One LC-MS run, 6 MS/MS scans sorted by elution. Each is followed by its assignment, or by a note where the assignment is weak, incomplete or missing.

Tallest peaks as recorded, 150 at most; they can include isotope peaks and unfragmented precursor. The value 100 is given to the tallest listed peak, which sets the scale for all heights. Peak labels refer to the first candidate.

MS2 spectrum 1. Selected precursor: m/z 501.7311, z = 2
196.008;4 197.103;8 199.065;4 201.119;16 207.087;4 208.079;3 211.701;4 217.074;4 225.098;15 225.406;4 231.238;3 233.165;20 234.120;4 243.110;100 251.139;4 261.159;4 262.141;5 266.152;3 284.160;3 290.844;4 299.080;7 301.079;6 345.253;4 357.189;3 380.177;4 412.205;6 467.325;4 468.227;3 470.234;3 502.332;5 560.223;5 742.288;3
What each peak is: none
Proposed sequence: no peptide assigned

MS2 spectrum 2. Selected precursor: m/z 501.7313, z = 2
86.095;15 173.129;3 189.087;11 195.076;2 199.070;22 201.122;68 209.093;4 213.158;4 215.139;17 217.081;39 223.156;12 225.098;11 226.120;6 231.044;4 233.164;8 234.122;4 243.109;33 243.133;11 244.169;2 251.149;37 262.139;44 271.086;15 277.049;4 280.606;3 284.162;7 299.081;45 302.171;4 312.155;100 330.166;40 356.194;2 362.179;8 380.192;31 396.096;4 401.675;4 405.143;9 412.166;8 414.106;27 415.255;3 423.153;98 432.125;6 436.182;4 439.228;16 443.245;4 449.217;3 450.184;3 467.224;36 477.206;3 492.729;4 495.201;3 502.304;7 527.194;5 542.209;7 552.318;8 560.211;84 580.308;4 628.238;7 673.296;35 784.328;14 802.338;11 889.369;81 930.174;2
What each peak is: none
Proposed sequence: none found

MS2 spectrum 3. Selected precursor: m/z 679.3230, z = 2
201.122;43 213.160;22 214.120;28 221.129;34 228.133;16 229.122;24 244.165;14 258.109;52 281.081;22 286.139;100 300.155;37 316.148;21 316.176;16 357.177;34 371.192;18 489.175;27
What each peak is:
ion	m/z
internal ADA	258.109
y2	281.081
b3	286.139
internal DAL	300.155
b4	357.177
internal ADAL	371.192
y4	489.175
Proposed sequence: VADALTQAVAHM(+15.99)D
Reliability: unlikely, 30%
Also possible: none in contention

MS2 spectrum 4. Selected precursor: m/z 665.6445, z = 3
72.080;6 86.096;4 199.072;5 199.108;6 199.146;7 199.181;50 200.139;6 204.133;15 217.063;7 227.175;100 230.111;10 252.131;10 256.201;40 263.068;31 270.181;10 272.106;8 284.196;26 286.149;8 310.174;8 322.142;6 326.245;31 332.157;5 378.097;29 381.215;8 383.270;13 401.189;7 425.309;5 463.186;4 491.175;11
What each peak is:
ion	m/z
Imm-L/I	86.096
b2-CH4SO	199.072
b2	263.068
y2	310.174
b3	378.097
y3	381.215
a4	463.186
b4	491.175
Proposed sequence: M(+15.99)DDLPTAMSALSDLHAYK
Reliability: likely, 70%
Also possible: none in contention

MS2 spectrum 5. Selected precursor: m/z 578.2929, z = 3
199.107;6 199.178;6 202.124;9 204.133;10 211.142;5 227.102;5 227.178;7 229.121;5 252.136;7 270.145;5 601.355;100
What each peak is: none
Proposed sequence: no confident match

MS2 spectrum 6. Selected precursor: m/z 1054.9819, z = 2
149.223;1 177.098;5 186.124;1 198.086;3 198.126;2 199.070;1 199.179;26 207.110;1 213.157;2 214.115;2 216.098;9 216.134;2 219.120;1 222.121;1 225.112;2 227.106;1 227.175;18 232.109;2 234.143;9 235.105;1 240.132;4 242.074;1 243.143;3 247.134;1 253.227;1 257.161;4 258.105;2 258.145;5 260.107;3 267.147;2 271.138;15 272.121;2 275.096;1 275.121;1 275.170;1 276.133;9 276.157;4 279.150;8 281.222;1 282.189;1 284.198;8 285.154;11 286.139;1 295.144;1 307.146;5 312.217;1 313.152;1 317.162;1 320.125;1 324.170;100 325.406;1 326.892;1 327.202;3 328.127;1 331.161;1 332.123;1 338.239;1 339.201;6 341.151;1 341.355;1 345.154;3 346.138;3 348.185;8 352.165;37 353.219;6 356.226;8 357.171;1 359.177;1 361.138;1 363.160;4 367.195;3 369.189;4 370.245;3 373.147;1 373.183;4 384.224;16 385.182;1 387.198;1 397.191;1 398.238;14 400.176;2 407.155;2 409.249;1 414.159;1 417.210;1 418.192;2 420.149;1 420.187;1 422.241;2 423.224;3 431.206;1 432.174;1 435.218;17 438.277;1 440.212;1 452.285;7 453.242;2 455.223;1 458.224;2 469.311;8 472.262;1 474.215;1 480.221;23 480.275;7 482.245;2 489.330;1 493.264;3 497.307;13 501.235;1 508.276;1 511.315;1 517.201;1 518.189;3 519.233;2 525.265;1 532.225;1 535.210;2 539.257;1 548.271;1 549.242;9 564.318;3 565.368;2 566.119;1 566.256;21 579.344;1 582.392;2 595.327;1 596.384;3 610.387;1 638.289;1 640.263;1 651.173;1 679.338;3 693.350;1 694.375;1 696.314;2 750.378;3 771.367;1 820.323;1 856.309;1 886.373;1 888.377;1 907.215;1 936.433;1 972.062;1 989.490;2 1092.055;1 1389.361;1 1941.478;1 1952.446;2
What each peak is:
ion	m/z
a1	177.098
internal QS-H2O	198.086
internal SF-CO	207.110
internal QS	216.098
y2-H2O	216.134
y2	234.143
internal SF	235.105
internal ADA	258.105
internal FQ	276.133
internal GDL	286.139
a2	324.170
y3-NH3	331.161
y3	348.185
b2	352.165
internal SFGD	407.155
y4-H2O	417.210
y4-NH3	418.192
internal QSFG	420.187
y4	435.218
b3	480.221
b4-H2O	549.242
y5	566.256
y6	679.338
b5-H2O	696.314
y7	750.378
b7	886.373
y9	936.433
Proposed sequence: (+57.02)-FFQSFGDLSSADAIMSNSK
Reliability: likely, 75%
Also possible: none in contention

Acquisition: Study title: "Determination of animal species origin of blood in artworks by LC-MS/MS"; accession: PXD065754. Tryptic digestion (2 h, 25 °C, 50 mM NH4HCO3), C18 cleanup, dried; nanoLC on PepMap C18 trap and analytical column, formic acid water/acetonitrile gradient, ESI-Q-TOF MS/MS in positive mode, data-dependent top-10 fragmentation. Experimental condition: extract: tryptic peptide digest. enzyme=trypsin. Instrument | timsTOF HT.